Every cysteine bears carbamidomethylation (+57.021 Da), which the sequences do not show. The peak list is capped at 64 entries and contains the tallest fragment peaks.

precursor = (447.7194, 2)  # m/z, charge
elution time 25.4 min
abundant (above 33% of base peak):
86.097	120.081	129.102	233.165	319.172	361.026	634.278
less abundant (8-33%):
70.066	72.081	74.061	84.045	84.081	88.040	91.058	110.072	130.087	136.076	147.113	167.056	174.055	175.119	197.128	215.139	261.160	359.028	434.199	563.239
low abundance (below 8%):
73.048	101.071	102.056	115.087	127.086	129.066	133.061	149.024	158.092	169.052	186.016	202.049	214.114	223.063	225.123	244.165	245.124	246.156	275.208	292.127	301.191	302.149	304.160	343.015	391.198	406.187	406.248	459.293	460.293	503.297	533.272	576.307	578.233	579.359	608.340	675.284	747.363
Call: FIAEDGSR
Probability: 0.99
Modified residues: none; Elemental formula: C38H59N11O14; Calculated mass: 893.4243 Da; Error: -0.1 ppm; Backbone bonds with an ion: 6 of 7; Residues whose order the peaks leave open: G6-S7
Ion assignments:
86.097  imm L/I
120.081  imm F
233.165  a2
634.278  y6
319.172  y3
175.119  y1
88.040  imm D
84.045  imm E-H2O
563.239  y5
434.199  y4
261.160  b2
102.056  imm E
158.092  y1-NH3
302.149  y3-NH3
245.124  y2-NH3
747.363  y7

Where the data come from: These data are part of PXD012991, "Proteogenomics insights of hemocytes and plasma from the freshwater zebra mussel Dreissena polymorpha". organism=Dreissena polymorpha. Digestion was done with trypsin. Acquired on Q Exactive.